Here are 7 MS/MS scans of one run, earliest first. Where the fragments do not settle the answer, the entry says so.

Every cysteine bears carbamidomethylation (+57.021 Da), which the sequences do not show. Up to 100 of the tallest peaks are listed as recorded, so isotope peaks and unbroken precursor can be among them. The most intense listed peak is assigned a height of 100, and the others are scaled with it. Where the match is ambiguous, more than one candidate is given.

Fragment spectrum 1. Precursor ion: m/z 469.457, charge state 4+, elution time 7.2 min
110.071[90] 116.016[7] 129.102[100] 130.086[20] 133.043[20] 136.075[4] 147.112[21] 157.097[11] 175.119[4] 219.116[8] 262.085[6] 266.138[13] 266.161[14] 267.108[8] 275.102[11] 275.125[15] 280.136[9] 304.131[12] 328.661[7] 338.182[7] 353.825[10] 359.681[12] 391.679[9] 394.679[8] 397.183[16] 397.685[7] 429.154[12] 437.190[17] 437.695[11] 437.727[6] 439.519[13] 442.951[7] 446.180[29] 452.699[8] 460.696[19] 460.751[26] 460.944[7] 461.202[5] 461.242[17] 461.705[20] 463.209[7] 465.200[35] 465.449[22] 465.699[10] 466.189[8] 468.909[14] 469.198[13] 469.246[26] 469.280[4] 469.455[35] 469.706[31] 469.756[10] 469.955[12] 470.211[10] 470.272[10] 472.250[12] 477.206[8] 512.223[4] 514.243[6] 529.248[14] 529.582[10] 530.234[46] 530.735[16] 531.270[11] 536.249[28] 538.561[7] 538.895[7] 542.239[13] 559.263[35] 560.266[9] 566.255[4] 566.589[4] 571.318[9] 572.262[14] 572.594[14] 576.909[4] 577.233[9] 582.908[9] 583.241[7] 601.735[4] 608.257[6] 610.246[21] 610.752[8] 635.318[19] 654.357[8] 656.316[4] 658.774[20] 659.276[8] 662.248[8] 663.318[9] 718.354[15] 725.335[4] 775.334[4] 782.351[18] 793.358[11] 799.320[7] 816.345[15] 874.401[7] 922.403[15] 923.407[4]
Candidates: {"CERLPCHENRECSK": 0.99}
Annotated peaks:
110.071: Imm-H
129.102: y1-H2O
130.086: y1-NH3
133.043: a1
147.112: y1
262.085: a2
267.108: internal HE
280.136: b4²⁺
328.661: b5²⁺
353.825: y8³⁺
397.183: y6²⁺
397.685: y6²⁺ 13C
429.154: b3-NH3
439.519: y10³⁺
446.180: b3
452.699: y7-H2O²⁺
461.705: y7²⁺
465.200: precursor-NH3⁴⁺
465.449: precursor-NH3⁴⁺ 13C
465.699: precursor-NH3⁴⁺ 13C2
469.455: precursor⁴⁺
469.706: precursor⁴⁺ 13C
469.955: precursor⁴⁺ 13C2
477.206: b7²⁺
529.248: y12³⁺
529.582: y12³⁺ 13C
530.234: y8²⁺
530.735: y8²⁺ 13C
531.270: a4
542.239: b4-NH3
559.263: b4
560.266: b4 13C
572.262: y13³⁺
572.594: y13³⁺ 13C
576.909: b13³⁺
601.735: y9-NH3²⁺
610.246: y9²⁺
610.752: y9²⁺ 13C
656.316: b5
658.774: y10²⁺
659.276: y10²⁺ 13C
793.358: y6
799.320: b6-NH3
816.345: b6
922.403: y7
923.407: y7 13C

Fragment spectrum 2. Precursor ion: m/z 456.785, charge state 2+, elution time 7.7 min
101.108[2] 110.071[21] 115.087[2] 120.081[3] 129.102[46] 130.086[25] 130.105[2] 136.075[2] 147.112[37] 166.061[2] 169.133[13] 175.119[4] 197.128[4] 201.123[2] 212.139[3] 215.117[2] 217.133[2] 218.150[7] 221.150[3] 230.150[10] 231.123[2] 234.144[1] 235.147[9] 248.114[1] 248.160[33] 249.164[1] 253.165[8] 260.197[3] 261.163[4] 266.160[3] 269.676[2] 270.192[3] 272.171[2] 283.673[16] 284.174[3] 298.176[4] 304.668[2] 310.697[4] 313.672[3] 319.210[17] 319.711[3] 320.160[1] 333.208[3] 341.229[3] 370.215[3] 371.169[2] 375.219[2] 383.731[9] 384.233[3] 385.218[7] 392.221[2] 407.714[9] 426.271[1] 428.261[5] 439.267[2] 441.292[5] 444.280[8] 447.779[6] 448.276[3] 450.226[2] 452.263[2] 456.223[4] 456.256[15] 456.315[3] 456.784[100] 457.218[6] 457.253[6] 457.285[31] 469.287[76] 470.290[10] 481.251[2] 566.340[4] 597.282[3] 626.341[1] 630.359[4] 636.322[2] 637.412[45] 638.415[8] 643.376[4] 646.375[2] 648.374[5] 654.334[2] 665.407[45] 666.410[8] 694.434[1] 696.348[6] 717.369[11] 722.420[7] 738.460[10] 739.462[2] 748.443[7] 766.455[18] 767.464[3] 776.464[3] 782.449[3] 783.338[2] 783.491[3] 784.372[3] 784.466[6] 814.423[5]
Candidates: {"LRAQPVTK": 0.99}
Annotated peaks:
101.108: Imm-K
129.102: y1-H2O
130.086: y1-NH3
130.105: y1-H2O 13C
147.112: y1
169.133: internal PV-CO
197.128: internal PV
201.123: internal VT
230.150: y2-H2O
235.147: b4²⁺
248.160: y2
249.164: y2 13C
253.165: b2-NH3
270.192: b2
283.673: b5²⁺
284.174: b5²⁺ 13C
298.176: internal PVT
333.208: b6²⁺
341.229: b3
375.219: b7-NH3²⁺
383.731: b7²⁺
384.233: b7²⁺ 13C
426.271: y4-H2O
441.292: a4
444.280: y4
447.779: precursor-H2O²⁺
452.263: b4-NH3
456.784: precursor²⁺
457.285: precursor²⁺ 13C
469.287: b4
470.290: b4 13C
566.340: b5
637.412: a6
638.415: a6 13C
643.376: y6
665.407: b6
666.410: b6 13C
738.460: a7
739.462: a7 13C
748.443: b7-H2O
766.455: b7
767.464: b7 13C
782.449: y7-NH3

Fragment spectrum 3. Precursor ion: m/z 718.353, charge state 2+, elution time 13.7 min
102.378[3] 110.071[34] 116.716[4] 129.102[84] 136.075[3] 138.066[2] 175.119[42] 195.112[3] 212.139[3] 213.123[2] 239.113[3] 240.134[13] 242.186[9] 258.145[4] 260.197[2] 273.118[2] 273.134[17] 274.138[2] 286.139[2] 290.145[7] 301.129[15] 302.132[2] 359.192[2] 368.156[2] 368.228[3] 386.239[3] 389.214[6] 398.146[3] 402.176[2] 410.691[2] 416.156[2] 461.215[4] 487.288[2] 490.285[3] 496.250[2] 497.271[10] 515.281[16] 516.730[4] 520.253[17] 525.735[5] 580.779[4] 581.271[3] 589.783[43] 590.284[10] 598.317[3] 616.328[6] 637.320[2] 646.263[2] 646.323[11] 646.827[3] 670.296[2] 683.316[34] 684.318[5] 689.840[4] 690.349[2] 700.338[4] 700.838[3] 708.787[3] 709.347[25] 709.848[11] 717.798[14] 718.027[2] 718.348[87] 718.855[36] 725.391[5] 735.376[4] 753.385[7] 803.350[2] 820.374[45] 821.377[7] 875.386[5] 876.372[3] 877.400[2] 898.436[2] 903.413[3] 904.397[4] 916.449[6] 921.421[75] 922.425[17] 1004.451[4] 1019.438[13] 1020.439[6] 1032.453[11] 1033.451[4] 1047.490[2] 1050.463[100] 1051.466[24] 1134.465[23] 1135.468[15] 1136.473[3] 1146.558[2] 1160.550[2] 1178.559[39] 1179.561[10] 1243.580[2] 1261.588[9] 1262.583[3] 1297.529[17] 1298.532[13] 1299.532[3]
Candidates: {"GSIKETHYMVDR": 0.99}
Annotated peaks:
110.071: Imm-H
136.075: Imm-Y
175.119: y1
239.113: internal TH
240.134: b3-H2O
242.186: internal IK
258.145: b3
273.118: y2-NH3
273.134: internal HY-CO
274.138: internal HY-CO 13C
290.145: y2
301.129: internal HY
302.132: internal HY 13C
359.192: internal KET
368.156: internal ETH
368.228: b4-H2O
386.239: b4
389.214: y3
402.176: y6-NH3²⁺
410.691: y6²⁺
461.215: y7²⁺
487.288: a5
496.250: internal KETH
497.271: b5-H2O
515.281: b5
516.730: y8-H2O²⁺
520.253: y4
525.735: y8²⁺
580.779: y9-H2O²⁺
581.271: y9-NH3²⁺
589.783: y9²⁺
590.284: y9²⁺ 13C
598.317: b6-H2O
616.328: b6
637.320: y10-H2O²⁺
646.323: y10²⁺
646.827: y10²⁺ 13C
683.316: y5
684.318: y5 13C
689.840: y11²⁺
709.347: precursor-H2O²⁺
709.848: precursor-H2O²⁺ 13C
718.348: precursor²⁺
718.855: precursor²⁺ 13C
725.391: a7
735.376: b7-H2O
753.385: b7
803.350: y6-NH3
820.374: y6
821.377: y6 13C
898.436: b8-H2O
903.413: y7-H2O
904.397: y7-NH3
916.449: b8
921.421: y7
922.425: y7 13C
1032.453: y8-H2O
1033.451: y8-H2O 13C
1047.490: b9
1050.463: y8
1051.466: y8 13C
1146.558: b10
1160.550: y9-H2O
1178.559: y9
1179.561: y9 13C
1243.580: b11-H2O
1261.588: b11
1262.583: b11 13C

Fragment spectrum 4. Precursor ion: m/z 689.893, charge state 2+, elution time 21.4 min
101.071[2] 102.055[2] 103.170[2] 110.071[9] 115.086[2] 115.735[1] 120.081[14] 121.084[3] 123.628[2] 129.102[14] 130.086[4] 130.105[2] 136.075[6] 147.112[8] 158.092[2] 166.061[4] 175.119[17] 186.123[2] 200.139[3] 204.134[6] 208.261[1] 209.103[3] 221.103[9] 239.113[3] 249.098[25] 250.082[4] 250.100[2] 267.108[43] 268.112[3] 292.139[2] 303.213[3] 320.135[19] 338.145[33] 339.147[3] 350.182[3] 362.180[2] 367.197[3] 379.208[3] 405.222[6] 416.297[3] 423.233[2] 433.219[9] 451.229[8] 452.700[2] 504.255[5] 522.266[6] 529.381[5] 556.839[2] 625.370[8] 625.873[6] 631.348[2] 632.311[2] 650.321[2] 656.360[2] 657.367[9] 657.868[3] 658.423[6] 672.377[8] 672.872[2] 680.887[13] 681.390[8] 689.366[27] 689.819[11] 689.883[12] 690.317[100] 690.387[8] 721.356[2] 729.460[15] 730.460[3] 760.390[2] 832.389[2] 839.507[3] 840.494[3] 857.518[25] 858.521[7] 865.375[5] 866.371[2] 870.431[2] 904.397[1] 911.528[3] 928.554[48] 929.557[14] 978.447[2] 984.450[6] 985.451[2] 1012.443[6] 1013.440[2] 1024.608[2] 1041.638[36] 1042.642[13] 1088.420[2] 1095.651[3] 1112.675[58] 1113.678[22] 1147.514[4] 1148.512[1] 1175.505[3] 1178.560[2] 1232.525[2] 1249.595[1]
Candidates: {"EHALAQAELLKR": 0.99}
Annotated peaks:
101.071: Imm-Q
102.055: a1
110.071: Imm-H
158.092: y1-NH3
175.119: y1
209.103: internal HA
239.113: a2
249.098: b2-H2O
250.100: b2-H2O 13C
267.108: b2
268.112: b2 13C
303.213: y2
320.135: b3-H2O
338.145: b3
339.147: b3 13C
416.297: y3
423.233: a4
433.219: b4-H2O
451.229: b4
504.255: b5-H2O
522.266: b5
529.381: y4
556.839: y10²⁺
625.370: y11²⁺
625.873: y11²⁺ 13C
632.311: b6-H2O
650.321: b6
658.423: y5
680.887: precursor-H2O²⁺
681.390: precursor-H2O²⁺ 13C
721.356: b7
729.460: y6
730.460: y6 13C
832.389: b8-H2O
839.507: y7-H2O
840.494: y7-NH3
857.518: y7
858.521: y7 13C
911.528: y8-NH3
928.554: y8
929.557: y8 13C
1024.608: y9-NH3
1041.638: y9
1042.642: y9 13C
1095.651: y10-NH3
1112.675: y10
1113.678: y10 13C

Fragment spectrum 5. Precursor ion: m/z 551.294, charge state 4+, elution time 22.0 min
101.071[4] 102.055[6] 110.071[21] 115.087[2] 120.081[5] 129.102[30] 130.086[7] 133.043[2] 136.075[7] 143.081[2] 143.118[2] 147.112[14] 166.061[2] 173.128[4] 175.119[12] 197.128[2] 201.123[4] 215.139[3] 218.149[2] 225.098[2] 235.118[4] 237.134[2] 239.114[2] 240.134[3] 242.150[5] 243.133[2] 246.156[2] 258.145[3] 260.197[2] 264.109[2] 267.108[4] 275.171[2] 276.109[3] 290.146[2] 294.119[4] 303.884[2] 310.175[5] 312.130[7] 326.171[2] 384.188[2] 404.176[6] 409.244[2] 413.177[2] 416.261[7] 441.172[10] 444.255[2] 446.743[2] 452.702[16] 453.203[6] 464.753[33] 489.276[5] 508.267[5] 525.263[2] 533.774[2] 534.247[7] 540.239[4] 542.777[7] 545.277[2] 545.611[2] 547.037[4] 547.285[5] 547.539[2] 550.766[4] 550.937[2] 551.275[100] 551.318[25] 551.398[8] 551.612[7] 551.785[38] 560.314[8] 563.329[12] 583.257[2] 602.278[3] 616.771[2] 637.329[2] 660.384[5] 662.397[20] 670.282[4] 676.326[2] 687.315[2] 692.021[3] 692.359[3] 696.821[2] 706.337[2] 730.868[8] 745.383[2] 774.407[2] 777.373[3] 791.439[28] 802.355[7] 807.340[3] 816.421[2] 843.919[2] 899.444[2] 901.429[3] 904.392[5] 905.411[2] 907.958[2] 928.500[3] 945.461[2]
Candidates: {"KLEEHLEKLHEANNELQK": 0.90}
Annotated peaks:
101.071: Imm-Q
102.055: Imm-E
110.071: Imm-H
129.102: y1-H2O
130.086: y1-NH3
147.112: y1
258.145: y2-NH3
275.171: y2
547.037: precursor-NH3⁴⁺
547.285: precursor-NH3⁴⁺ 13C
547.539: precursor-NH3⁴⁺ 13C2
637.329: b5
692.021: y17³⁺
692.359: y17³⁺ 13C
745.383: y6
774.407: y13-H2O²⁺
816.421: y7
899.444: b15-NH3²⁺
907.958: b15²⁺
945.461: y8

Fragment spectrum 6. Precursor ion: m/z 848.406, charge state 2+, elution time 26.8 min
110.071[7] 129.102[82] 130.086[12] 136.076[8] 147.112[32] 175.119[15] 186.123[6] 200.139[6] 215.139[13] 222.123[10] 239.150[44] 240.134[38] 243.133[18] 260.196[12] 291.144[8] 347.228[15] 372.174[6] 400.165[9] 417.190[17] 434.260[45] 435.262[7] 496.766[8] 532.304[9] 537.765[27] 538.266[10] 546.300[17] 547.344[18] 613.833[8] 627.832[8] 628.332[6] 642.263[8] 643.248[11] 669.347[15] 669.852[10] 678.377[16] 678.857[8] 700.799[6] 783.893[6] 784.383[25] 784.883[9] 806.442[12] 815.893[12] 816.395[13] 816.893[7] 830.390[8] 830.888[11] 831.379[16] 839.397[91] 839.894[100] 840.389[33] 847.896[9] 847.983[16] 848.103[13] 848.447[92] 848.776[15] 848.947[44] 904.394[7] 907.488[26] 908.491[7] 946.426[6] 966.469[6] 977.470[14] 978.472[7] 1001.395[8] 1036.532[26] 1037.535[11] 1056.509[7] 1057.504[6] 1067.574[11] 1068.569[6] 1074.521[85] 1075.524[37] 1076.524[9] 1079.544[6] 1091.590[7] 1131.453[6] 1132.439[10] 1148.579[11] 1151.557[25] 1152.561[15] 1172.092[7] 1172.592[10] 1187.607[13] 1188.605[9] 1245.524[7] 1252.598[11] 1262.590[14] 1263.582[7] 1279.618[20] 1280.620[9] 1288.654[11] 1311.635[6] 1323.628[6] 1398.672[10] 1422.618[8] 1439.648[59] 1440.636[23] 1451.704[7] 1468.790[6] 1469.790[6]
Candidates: {"QKCQDETQMISSLK": 0.99}
Annotated peaks:
129.102: y1-H2O
130.086: y1-NH3
147.112: y1
239.150: b2-H2O
240.134: b2-NH3
260.196: y2
347.228: y3
400.165: b3-NH3
417.190: b3
434.260: y4
435.262: y4 13C
547.344: y5
642.263: b5-H2O
643.248: b5-NH3
678.377: y6
806.442: y7
839.397: precursor-H2O²⁺
839.894: precursor-H2O²⁺ 13C
840.389: precursor-H2O²⁺ 13C2
907.488: y8
908.491: y8 13C
1001.395: b8-NH3
1036.532: y9
1037.535: y9 13C
1131.453: b9-H2O
1132.439: b9-NH3
1151.557: y10
1152.561: y10 13C
1245.524: b10-NH3
1262.590: y11-NH3
1263.582: y11-NH3 13C
1279.618: y11
1280.620: y11 13C
1422.618: y12-NH3
1439.648: y12

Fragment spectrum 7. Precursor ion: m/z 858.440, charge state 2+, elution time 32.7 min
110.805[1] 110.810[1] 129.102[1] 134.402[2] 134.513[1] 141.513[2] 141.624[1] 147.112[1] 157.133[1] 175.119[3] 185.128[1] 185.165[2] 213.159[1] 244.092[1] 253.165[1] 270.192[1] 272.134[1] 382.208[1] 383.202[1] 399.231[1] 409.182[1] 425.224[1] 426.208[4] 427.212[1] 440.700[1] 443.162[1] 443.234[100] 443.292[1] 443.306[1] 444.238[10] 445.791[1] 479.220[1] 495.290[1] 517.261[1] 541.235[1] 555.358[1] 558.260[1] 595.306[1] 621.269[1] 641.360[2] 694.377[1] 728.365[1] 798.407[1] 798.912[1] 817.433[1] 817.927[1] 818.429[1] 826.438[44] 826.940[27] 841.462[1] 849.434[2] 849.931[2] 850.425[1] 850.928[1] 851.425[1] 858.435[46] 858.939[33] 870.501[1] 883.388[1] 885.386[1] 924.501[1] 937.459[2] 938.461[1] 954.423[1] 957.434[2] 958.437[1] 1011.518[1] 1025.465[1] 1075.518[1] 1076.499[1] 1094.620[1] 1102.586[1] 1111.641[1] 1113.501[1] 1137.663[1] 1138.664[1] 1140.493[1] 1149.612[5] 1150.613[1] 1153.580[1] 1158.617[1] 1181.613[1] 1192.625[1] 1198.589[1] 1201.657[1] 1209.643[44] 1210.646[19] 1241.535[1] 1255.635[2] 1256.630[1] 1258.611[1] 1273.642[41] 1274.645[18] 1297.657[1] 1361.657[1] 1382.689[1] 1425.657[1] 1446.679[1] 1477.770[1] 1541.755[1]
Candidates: {"IRELESM[Oxidation]IGIDPGNR": 0.60}
Annotated peaks:
175.119: y1
253.165: b2-NH3
270.192: b2
272.134: y2-NH3
382.208: b3-NH3
399.231: b3
425.224: y4-H2O
426.208: y4-NH3
427.212: y4-NH3 13C
443.234: y4
444.238: y4 13C
495.290: b4-NH3
541.235: y5-NH3
558.260: y5
641.360: b5
728.365: y7
826.438: precursor-CH4SO²⁺
826.940: precursor-CH4SO²⁺ 13C
841.462: y8
849.434: precursor-H2O²⁺
849.931: precursor-H2O²⁺ 13C
858.435: precursor²⁺
858.939: precursor²⁺ 13C
1011.518: y10-CH4SO
1075.518: y10
1094.620: b10-CH4SO
1158.617: b10
1209.643: b11-CH4SO
1210.646: b11-CH4SO 13C
1255.635: b11-H2O
1256.630: b11-H2O 13C
1273.642: b11
1274.645: b11 13C
1382.689: y13-CH4SO
1446.679: y13
1477.770: b14-CH4SO
1541.755: b14

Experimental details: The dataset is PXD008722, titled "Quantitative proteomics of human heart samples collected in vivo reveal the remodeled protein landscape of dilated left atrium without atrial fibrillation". The sample is from Homo sapiens. Proteolysis was carried out with trypsin. Mass spectrometer Q Exactive, fragmentation HCD.